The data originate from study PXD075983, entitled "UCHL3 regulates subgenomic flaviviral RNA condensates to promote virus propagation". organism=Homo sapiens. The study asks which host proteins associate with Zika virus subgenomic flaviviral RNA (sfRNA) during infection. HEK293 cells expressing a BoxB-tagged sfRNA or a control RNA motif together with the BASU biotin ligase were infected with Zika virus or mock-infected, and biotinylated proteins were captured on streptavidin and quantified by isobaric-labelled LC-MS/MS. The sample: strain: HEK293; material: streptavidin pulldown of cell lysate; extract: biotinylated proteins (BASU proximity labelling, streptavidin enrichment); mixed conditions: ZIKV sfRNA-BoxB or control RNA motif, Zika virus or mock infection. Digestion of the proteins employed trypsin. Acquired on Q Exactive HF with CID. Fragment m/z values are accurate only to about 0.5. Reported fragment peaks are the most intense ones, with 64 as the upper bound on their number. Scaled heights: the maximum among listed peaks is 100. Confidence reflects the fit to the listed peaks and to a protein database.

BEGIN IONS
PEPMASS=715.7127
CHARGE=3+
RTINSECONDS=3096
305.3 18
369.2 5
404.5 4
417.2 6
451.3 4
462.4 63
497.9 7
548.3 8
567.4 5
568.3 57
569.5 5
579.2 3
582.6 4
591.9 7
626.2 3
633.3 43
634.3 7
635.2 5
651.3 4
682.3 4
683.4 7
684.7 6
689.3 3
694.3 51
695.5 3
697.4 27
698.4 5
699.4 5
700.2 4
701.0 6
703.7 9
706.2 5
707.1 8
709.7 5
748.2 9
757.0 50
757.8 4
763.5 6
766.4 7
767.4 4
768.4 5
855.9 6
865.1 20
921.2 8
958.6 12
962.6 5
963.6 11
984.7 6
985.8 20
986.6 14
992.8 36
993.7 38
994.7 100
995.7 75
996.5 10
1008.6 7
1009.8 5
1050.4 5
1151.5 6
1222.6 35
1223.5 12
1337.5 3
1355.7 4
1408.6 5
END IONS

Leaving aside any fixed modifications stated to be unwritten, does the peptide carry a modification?
Yes. Mods: a TMTpro tag on the N-terminus and a TMTpro tag on K1.

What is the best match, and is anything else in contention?
1. [TMTpro]-K[TMTpro]ADATSSQDSELER, 0.99

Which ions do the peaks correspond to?
369.2  b1^2+
417.2  y3
462.4  b3^2+
497.9  b4^2+
548.3  b5^2+
591.9  b6^2+
633.3  y5
634.3  y5 isotope
699.4  b8^2+
748.2  y6
757.0  b9^2+
865.1  b11^2+
963.6  y8
985.8  b13^2+
994.7  b4
995.7  b4 isotope
1050.4  y9
1151.5  y10
1222.6  y11
1223.5  y11 isotope
1337.5  y12
1408.6  y13

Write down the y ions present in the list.
y3, y5, y6, y8, y9, y10, y11, y12 and y13.